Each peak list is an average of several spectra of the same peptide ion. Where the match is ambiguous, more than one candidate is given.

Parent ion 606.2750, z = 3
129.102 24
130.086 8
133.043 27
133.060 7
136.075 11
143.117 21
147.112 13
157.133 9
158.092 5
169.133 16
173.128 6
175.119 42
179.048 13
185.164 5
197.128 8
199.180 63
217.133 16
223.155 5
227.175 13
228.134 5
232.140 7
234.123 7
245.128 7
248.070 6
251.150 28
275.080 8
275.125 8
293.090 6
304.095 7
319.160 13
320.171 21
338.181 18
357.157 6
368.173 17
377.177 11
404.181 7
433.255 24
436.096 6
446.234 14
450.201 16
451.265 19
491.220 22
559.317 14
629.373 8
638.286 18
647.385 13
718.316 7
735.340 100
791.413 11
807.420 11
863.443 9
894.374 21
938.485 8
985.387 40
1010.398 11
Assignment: LHSIPVC(+57.02)N(+0.98)C(+57.02)PFNSDR
Probability: 99%
PTMs: carbamidomethylation on C7, deamidation on N8 and carbamidomethylation on C9 | Chemical formula: C76H117N23O25S2 | Calculated mass: 1815.8032 Da | Share of listed intensity explained: 54% | Order taken from the database: L1-H2, P5-V6, N8-C9, S13-D14
Matched peaks: 133.04 -> immonium C(cam); 158.09 -> y1-NH3; 169.13 -> internal-PV-CO; 175.12 -> y1; 197.13 -> internal-PV; 217.13 -> b4-H2O++; 223.16 -> a2; 245.13 -> internal-PF; 251.15 -> b2; 320.17 -> b3-H2O; 338.18 -> b3; 357.16 -> internal-PVC(+57.02); 368.17 -> y6++; 377.18 -> y3; 433.26 -> b4-H2O; 436.10 -> internal-C(+57.02)N(+0.98)C(+57.02); 451.27 -> b4; 491.22 -> y4; 629.37 -> b6-H2O; 638.29 -> y5; 647.39 -> b6; 718.32 -> y6-NH3; 735.34 -> y6; 807.42 -> b7; 1010.40 -> y8

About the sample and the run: The material is from Escherichia coli. Note that fragmentation was by HCD.